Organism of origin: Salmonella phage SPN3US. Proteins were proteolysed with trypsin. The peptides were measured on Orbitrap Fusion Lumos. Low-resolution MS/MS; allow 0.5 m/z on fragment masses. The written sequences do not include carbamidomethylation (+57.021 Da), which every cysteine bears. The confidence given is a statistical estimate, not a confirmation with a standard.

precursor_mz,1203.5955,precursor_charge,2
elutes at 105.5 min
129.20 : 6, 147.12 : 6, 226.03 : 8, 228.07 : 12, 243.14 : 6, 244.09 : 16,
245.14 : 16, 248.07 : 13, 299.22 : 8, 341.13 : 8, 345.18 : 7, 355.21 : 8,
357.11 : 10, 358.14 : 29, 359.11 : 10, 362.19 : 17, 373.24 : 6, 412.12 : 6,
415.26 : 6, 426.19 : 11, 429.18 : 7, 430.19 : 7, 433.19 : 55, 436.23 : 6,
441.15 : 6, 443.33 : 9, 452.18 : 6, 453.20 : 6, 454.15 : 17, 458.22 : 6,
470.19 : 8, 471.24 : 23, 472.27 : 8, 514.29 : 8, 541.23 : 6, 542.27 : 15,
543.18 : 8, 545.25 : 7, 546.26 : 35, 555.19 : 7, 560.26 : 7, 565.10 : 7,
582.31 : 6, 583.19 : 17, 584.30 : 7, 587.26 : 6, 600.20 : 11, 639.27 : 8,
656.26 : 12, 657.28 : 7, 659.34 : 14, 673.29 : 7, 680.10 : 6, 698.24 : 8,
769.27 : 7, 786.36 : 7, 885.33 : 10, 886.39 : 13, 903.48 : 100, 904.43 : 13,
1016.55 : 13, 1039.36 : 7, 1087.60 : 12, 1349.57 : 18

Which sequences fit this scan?
GGLENEDADGVFDALPFLIANTK
Estimated confidence: 99%

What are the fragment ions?
147.12	y1
228.07	b3
248.07	y2
345.18	y3-NH3
357.11	b4
362.19	y3
415.26	y4-H2O
433.19	y4
453.20	b5-H2O
454.15	b5-NH3
471.24	b5
472.27	b5 isotope
546.26	y5
582.31	b6-H2O
583.19	b6-NH3
584.30	b6-NH3 isotope
600.20	b6
659.34	y6
698.24	b7-NH3
769.27	b8-NH3
786.36	b8
886.39	y8-NH3
903.48	y8
904.43	y8 isotope
1016.55	y9
1039.36	b11-H2O
1087.60	y10
1349.57	y12

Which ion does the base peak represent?
Ion y8 is the peak at m/z 903.48: the last 8 residues (PFLIANTK), charge 1+.

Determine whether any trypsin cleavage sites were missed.
None.

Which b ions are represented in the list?
b3, b4, b5, b6 and b8.

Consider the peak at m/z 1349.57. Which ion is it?
Ion y12 is the peak at m/z 1349.57: the last 12 residues (FDALPFLIANTK), charge 1+.